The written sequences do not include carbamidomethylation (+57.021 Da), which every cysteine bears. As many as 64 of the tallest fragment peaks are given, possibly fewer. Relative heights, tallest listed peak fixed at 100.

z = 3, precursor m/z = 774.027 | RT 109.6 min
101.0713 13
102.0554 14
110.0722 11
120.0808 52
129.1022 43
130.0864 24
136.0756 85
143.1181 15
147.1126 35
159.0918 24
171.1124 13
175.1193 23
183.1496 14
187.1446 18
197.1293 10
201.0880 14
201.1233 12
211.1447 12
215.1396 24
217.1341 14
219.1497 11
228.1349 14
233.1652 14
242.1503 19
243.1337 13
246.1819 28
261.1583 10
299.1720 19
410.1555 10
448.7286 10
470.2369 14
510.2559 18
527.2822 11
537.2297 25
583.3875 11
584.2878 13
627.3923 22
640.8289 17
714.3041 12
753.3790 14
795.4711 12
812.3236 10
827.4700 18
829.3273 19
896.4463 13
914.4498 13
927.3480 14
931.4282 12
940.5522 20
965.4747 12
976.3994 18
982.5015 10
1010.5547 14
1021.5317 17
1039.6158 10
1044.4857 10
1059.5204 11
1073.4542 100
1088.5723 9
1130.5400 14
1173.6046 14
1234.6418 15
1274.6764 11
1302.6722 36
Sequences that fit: not identified
Precursor neutral mass: 2319.059 Da

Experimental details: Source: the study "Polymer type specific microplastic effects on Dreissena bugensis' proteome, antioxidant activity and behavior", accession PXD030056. The specimen is from Dreissena rostriformis bugensis. The sample: material: digestive gland. Enzymatic digestion was performed using trypsin. Acquired on Q Exactive HF-X.